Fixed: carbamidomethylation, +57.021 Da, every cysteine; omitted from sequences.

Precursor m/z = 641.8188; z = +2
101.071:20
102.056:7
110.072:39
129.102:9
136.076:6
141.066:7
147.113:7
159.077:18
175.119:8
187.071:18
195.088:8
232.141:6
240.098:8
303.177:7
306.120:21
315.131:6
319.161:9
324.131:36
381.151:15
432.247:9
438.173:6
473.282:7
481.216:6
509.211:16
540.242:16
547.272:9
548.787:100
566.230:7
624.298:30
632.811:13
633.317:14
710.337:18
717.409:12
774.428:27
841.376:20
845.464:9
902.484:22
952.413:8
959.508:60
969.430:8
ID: GEHGGAGPFGLAGR
Probability: 99%
Other contenders: none
Mods: none
Elemental formula: C55H83N19O17
Calculated monoisotopic mass: 1281.6214 Da
Precursor mass error: +1.3 ppm
Explained intensity: 72%
Bonds covered: 10 of 13
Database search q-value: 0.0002
Protein: Emb-9 (WBGene00092082, A0A2A6BQ56)
Protein positions: 1503-1516
Organism: Pristionchus pacificus
Precursor neutral mass: 1281.623 Da
Order not shown by the fragments: G1-E2, P8-F9, G10-L11
What each peak is: 548.787 -> y12^2; 959.508 -> y11; 110.072 -> imm. H; 324.131 -> b3; 774.428 -> y8; 902.484 -> y10; 306.120 -> b3-H2O; 187.071 -> b2; 159.077 -> a2; 509.211 -> b6; 381.151 -> b4; 633.317 -> prec-H2O^2 13C; 632.811 -> prec-H2O^2; 717.409 -> y7; 845.464 -> y9; 175.119 -> y1; 195.088 -> int. HG; 303.177 -> y3; 473.282 -> y5; 566.230 -> b7; 102.056 -> imm. E; 481.216 -> a6; 438.173 -> b5; 232.141 -> y2
Looks chimeric with: GEQQMYDLGDK (2+), giving 147.113 -> y1; 315.131 -> b3; 319.161 -> y3; 432.247 -> y4; 547.272 -> y5; 710.337 -> y6; 841.376 -> y7; 969.430 -> y8

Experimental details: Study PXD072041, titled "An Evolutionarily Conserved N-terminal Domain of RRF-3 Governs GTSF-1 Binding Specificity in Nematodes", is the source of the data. Species in the dataset: Caenorhabditis briggsae and Pristionchus pacificus. Gravid adult lysate immunoprecipitation; short SDS-PAGE run, in-gel trypsin digestion, StageTip desalting; nano-LC C18 94 min gradient on Q Exactive Plus, top 10 data-dependent acquisition, label-free quantification with MaxQuant. Conditions of this sample: material: whole animals (gravid adults); genotype: wild type; treatment: IgG control (rabbit IgG); time: adult; extract: immunoprecipitation. Proteins were digested with trypsin. For these measurements the instrument was Q Exactive Plus and fragmentation was done by HCD.